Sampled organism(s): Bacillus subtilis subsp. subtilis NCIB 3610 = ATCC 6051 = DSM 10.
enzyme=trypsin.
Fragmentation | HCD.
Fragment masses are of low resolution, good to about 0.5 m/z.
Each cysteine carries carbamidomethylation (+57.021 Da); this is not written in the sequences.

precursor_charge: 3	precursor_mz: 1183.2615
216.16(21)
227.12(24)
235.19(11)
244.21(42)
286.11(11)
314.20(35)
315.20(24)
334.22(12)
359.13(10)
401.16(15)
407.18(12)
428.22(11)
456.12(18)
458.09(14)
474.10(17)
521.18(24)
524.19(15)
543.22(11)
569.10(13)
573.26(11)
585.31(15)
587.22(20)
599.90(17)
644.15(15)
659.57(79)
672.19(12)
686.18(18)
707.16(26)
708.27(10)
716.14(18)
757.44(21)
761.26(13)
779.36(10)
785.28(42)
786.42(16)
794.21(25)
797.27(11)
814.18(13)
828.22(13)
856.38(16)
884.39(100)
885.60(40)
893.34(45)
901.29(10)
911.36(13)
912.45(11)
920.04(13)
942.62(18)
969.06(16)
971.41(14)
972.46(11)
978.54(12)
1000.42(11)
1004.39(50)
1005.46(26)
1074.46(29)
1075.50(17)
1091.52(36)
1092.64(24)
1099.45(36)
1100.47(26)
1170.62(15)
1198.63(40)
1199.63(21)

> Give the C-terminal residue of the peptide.
Lysine [K].

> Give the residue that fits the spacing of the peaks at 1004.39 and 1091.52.
A difference of 87.13 is observed; it matches serine (S), residue mass 87.03.

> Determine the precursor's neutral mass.
The value is 3546.763 Da, the product of (m/z − 1.00728) and 3.

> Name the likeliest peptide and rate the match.
ALDRESIVSQVLDGDGEVAYIPESPLSWNYPK
Match confidence: 99%

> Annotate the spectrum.
884.39 is b8; 1004.39 is y8; 893.34 is b17++; 244.21 is y2; 785.28 is b7; 1198.63 is b11; 1091.52 is y9; 1099.45 is b10; 1100.47 is b10 isotope; 707.16 is y5; 1005.46 is y8 isotope; 794.21 is y6; 521.18 is y4; 1092.64 is y9 isotope; 1199.63 is b11 isotope; 456.12 is b4; 942.62 is b18++; 599.90 is b11++; 786.42 is b7 isotope; 969.06 is b19-H2O++; 856.38 is a8; 585.31 is b5; 971.41 is b9; 828.22 is b16++; 407.18 is y3; 672.19 is b6; 797.27 is y13++; 708.27 is y5 isotope

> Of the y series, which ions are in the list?
y2, y3, y4, y5, y6, y8, y9 and y13.

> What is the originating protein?
Oligopeptide-binding protein AppA (appA, P42061), residues 313 to 344.

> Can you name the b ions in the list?
b4, b5, b6, b7, b8, b9, b10, b11, b16, b17 and b18.

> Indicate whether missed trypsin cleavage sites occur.
Missed cleavage count: 1; located after R4.